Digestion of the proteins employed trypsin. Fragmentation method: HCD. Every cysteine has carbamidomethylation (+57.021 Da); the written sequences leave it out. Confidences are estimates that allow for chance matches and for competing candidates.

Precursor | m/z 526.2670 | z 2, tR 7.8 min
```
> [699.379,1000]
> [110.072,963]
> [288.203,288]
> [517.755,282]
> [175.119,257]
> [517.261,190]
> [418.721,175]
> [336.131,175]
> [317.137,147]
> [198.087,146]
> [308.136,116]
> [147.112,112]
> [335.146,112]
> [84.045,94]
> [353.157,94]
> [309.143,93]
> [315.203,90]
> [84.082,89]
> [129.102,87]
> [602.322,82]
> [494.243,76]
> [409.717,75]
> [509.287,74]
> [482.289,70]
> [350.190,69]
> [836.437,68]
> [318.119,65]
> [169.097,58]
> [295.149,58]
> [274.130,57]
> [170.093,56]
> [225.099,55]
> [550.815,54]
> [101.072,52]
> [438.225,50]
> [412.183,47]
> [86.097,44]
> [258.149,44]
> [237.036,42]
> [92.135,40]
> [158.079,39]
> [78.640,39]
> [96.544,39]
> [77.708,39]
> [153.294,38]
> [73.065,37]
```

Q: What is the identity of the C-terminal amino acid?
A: Arginine, written R.

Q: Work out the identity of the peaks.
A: 175.119 = y1 +R | 288.203 = y2 +L | 602.322 = y5 +ANE | 699.379 = y6 +P | 350.190 = y6^2 | 836.437 = y7 +H | 418.721 = y7^2 | 353.157 = b3 +QSH | 409.717 = y7-H2O^2 | 198.087 = b2-H2O | 335.146 = b3-H2O | 336.131 = b3-NH3 | 309.143 = b6-H2O^2 | 101.072 = a1 | 517.261 = prec-H2O^2 | 517.755 = prec-NH3^2 | 169.097 = internal PA | 225.099 = internal SH | 412.183 = internal PANE | 84.045 = immonium E-H2O | 86.097 = immonium L/I | 110.072 = immonium H

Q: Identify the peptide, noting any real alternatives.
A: QSHPANELR
Est. probability: 99%

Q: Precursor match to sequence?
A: theoretical_mz=526.2676; error=-1.1 ppm.